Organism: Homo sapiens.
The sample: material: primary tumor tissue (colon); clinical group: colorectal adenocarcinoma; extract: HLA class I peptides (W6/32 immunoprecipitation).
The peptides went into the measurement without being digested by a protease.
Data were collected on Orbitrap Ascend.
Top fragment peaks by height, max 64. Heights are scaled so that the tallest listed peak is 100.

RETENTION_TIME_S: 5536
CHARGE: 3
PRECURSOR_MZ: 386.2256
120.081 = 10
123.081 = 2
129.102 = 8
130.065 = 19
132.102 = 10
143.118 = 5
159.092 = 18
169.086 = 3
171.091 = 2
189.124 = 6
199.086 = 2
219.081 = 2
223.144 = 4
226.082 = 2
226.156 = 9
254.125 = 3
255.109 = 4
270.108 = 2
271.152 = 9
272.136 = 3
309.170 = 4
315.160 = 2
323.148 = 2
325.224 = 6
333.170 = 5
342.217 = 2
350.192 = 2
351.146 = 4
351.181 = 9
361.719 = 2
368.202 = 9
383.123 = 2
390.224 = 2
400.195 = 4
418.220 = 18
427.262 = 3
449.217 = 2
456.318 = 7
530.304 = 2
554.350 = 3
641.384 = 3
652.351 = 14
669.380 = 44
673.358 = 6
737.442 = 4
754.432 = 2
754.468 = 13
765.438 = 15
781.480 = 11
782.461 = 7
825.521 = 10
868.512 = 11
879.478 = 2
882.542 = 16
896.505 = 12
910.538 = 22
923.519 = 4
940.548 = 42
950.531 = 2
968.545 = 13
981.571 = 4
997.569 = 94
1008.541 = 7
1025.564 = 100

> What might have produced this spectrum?
DRQIRLWGL
Assignment confidence: 0.99

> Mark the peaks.
y1 = 132.102 | imm. W = 159.092 | y2 = 189.124 | b2-H2O = 254.125 | b2-NH3 = 255.109 | b2 = 272.136 | b3 = 400.195 | int(RQIR) = 554.350 | a5 = 641.384 | b5-NH3 = 652.351 | b5 = 669.380 | a6 = 754.468 | b6-NH3 = 765.438 | b6 = 782.461 | y7-NH3 = 868.512 | a7 = 940.548 | b7-H2O = 950.531 | b7 = 968.545 | a8 = 997.569 | b8-NH3 = 1008.541 | b8 = 1025.564

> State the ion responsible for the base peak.
The ion at m/z 1025.564 is b8, corresponding to the first 8 residues (DRQIRLWG), charge 1+.